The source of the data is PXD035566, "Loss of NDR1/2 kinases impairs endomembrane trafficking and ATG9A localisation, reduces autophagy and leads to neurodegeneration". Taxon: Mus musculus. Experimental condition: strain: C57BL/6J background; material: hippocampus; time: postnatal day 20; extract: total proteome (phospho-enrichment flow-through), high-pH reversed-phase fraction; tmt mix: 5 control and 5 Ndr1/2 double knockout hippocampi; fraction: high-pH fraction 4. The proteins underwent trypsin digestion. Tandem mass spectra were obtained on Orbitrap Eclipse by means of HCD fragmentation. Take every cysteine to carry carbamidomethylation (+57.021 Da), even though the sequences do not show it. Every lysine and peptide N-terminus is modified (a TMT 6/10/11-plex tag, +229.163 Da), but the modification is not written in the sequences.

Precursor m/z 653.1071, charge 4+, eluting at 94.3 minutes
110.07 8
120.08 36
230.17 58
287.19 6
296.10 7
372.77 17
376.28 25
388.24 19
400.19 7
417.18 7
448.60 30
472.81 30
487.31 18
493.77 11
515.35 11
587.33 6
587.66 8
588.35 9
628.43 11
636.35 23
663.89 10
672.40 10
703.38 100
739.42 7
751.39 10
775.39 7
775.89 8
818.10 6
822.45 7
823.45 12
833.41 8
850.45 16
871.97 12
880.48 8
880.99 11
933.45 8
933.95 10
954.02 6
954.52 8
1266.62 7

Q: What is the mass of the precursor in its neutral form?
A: By the relation M = (m/z − 1.00728) × 4, M is 2608.399 Da.

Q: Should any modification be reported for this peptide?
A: No, there is none to report.

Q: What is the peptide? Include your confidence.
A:
- GTVTDFPGFDGRADAEVLRK 99%

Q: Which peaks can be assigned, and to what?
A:
* 376.28 = y_1
* 372.77 = y_4(2+)
* 472.81 = y_6(2+)
* 672.40 = y_10(2+)
* 448.60 = y_10(3+)
* 880.48 = y_14(2+)
* 587.33 = y_14(3+)
* 954.02 = y_15(2+)
* 636.35 = y_15(3+)
* 287.19 = b_1
* 388.24 = b_2
* 487.31 = b_3
* 588.35 = b_4
* 703.38 = b_5
* 850.45 = b_6
* 1266.62 = b_10
* 775.89 = b_13(2+)
* 833.41 = b_14(2+)
* 933.45 = b_16(2+)
* 515.35 = y_2-NH3
* 628.43 = y_3-NH3
* 663.89 = y_10-NH3(2+)
* 823.45 = y_13-NH3(2+)
* 871.97 = y_14-NH3(2+)
* 822.45 = a_6
* 400.19 = internal DGRA
* 417.18 = internal DFPG
* 120.08 = imm F
* 230.17 = tag ion
* 587.66 = y_14(3+) iso1
* 880.99 = y_14(2+) iso1
* 933.95 = b_16(2+) iso1
* 954.52 = y_15(2+) iso1

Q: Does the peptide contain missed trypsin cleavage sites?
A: The chain stayed uncut after R12 and R19, which makes 2.